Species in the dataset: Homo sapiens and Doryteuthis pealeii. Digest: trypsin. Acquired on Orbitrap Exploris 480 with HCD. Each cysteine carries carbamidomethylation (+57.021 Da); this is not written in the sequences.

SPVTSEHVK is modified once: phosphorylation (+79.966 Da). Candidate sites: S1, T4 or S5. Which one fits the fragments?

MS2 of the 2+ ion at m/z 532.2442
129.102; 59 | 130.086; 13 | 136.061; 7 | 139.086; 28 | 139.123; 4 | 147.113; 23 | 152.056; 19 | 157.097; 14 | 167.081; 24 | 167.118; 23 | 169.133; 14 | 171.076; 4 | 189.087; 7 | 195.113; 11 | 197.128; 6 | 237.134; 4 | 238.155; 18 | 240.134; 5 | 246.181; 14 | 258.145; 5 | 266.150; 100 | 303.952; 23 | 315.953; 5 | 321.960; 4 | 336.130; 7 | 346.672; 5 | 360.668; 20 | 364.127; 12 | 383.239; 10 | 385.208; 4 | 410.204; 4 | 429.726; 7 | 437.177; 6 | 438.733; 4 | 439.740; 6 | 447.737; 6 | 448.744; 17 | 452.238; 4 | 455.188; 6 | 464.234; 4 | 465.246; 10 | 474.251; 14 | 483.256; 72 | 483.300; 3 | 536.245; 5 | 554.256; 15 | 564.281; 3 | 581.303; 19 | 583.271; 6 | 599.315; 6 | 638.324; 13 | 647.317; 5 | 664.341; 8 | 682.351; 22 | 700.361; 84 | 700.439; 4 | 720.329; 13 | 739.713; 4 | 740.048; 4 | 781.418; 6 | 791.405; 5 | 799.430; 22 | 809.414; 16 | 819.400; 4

With the modification on S1 there is a fit to y8++ at 448.744, y6 at 700.361 and y7 at 799.430; with it on T4 there is not. The observation of y8++ at 448.744, y6 at 700.361 and y7 at 799.430 is consistent with S1 and inconsistent with S5. The modified site is S1, giving S(ph)PVTSEHVK.

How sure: near certain, 99%
Peak labels: 147.113 y1; 246.181 y2; 383.239 y3; 599.315 y5; 700.361 y6; 799.430 y7; 448.744 y8++; 364.127 b3; 129.102 y1-H2O; 130.086 y1-NH3; 581.303 y5-H2O; 682.351 y6-H2O; 781.418 y7-H2O; 439.740 y8-H2O++; 167.081 b2-H3PO4; 266.150 b3-H3PO4; 583.271 b6-H3PO4; 720.329 b7-H3PO4; 360.668 b7-H3PO4++; 819.400 b8-H3PO4; 410.204 b8-H3PO4++; 336.130 a3; 483.256 p-H3PO4++; 169.133 PV-CO internal; 171.076 TS-H2O internal; 189.087 TS internal; 197.128 PV internal; 237.134 HV internal; 385.208 PVTS internal; 455.188 TSEH internal